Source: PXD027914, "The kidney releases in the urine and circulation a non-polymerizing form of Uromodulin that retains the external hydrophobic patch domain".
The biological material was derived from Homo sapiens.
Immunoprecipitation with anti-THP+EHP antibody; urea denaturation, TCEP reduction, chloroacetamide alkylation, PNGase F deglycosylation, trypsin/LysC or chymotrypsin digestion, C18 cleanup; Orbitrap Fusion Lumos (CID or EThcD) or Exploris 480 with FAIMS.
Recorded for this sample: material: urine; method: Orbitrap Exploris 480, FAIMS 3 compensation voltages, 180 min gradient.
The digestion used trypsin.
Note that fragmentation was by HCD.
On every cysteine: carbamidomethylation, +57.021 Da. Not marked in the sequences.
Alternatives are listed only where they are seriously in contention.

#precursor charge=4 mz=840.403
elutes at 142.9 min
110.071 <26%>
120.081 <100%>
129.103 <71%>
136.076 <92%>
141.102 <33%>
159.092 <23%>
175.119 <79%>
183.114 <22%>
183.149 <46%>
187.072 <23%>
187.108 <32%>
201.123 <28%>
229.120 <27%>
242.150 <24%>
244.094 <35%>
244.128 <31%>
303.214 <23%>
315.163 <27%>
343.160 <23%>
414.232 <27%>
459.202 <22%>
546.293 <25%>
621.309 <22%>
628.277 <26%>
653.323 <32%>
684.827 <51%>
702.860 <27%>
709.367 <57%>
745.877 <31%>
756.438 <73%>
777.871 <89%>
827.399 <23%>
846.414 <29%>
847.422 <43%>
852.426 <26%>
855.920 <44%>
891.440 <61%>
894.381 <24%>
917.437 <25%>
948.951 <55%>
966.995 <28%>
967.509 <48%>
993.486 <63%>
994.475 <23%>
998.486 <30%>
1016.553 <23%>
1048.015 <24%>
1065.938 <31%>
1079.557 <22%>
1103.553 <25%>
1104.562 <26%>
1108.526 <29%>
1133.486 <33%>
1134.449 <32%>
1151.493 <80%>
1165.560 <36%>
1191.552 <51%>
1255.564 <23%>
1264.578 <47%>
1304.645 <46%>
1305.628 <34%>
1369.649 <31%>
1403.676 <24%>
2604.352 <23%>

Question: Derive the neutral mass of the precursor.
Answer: 3357.583 Da [(m/z − 1.00728) × 4].

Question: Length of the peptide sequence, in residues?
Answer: It contains 29 residues.

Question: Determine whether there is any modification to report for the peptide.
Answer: Yes, the peptide bears oxidation on M21.

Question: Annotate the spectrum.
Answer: 120.08 = immonium F, 136.08 = immonium Y, 777.87 = y12 2+, 1151.49 = b10, 175.12 = y1, 993.49 = y7, 891.44 = y15 2+, 709.37 = y5, 948.95 = y16 2+, 684.83 = y10 2+, 1191.55 = y9-CH4SO, 1264.58 = b11, 1304.65 = y10-CH4SO, 855.92 = y14 2+, 244.09 = internal-NE, 1305.63 = y22-H2O 2+, 1133.49 = b10-H2O, 1134.45 = b10-NH3, 187.11 = internal-VS, 244.13 = internal-GVS, 745.88 = y12-CH4SO 2+, 998.49 = y17 2+, 846.41 = y6, 1108.53 = y8, 201.12 = a2, 229.12 = b2, 110.07 = immonium H, 628.28 = y9 2+, 1104.56 = y19 2+, 546.29 = y4, 894.38 = b8, 1048.02 = y18 2+, 242.15 = internal-QL, 187.07 = internal-EG, 1255.56 = y9, 827.40 = y13 2+, 343.16 = internal-VDAG, 303.21 = y2, 459.20 = b4

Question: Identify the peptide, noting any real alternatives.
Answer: IDTEGTNYEQLVVDAGVSVIM[+15.9949]DFHYNEKR - secure

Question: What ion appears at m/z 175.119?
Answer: You are looking at y1 at m/z 175.119, which corresponds to the last residue (R), charge 1+.

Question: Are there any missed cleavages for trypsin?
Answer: 1 missed: after K28.

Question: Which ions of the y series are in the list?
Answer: y1, y2, y4, y5, y6, y7, y8, y9, y10, y12, y13, y14, y15, y16, y17, y18 and y19.